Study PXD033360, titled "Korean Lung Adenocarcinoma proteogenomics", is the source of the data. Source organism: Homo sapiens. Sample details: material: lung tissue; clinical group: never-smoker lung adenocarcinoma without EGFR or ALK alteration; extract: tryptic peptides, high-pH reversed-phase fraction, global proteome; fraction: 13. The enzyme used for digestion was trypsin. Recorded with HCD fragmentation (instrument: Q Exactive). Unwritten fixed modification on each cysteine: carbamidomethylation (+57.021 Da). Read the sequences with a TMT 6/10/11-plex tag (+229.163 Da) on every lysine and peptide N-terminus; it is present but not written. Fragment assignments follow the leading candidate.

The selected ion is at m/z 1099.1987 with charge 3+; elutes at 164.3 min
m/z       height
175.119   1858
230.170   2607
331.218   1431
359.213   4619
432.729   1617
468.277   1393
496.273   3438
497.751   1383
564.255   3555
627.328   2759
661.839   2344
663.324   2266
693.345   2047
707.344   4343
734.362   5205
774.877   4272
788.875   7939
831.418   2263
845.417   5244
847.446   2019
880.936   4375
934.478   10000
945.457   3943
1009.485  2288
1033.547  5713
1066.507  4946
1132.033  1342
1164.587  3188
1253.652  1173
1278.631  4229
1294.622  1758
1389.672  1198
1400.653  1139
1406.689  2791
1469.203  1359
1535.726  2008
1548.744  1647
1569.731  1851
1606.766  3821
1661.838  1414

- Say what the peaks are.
  175.119 = y1; 230.170 = whole tag; 331.218 = a1; 359.213 = b1; 432.729 = b5^2+; 468.277 = a2; 496.273 = b2; 497.751 = b6-NH3^2+; 564.255 = y5; 627.328 = b8^2+; 663.324 = y6; 707.344 = b9^2+; 734.362 = y7; 788.875 = b10^2+; 845.417 = b11^2+; 847.446 = y8; 880.936 = b12^2+; 934.478 = y9; 945.457 = b13^2+; 1009.485 = b14^2+; 1033.547 = y10; 1066.507 = b15^2+; 1132.033 = b16^2+; 1164.587 = y11; 1253.652 = b8; 1278.631 = y12; 1294.622 = y22^2+; 1389.672 = y13-NH3; 1400.653 = y24^2+; 1406.689 = y13; 1469.203 = y25^2+; 1535.726 = y14; 1606.766 = y15

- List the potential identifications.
  EHPDRFIECYIAEQNMVSIAVGCATR - 0.99

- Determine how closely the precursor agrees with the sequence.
  Theory gives m/z 1099.2002; the error is then -1.3 ppm.

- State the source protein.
  Transketolase (TKT, P29401), residues 354 to 379.